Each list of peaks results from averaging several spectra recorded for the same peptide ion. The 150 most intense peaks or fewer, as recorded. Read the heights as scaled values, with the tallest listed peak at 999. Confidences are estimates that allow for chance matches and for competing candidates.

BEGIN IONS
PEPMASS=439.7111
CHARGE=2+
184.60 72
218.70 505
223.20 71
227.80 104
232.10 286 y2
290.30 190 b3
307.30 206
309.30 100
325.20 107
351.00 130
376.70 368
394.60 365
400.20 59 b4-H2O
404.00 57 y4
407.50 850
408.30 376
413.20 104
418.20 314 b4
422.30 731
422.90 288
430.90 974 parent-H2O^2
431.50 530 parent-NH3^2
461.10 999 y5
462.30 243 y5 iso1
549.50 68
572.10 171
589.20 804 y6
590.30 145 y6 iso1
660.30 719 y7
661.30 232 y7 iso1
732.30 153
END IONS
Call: M(ox)AAQGTAGR (prob. 99%)
PTMs: oxidation on M1; Chemical formula: C33H59N13O13S; Theoretical neutral mass: 877.4076 Da; Protein's organism: Escherichia coli; Order not shown by the fragments: M1-A2, T6-A7, G8-R9

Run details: Sampled organism(s): Escherichia coli. The data were collected using CID fragmentation. Fragments were measured at unit resolution, so match them within 0.5 m/z.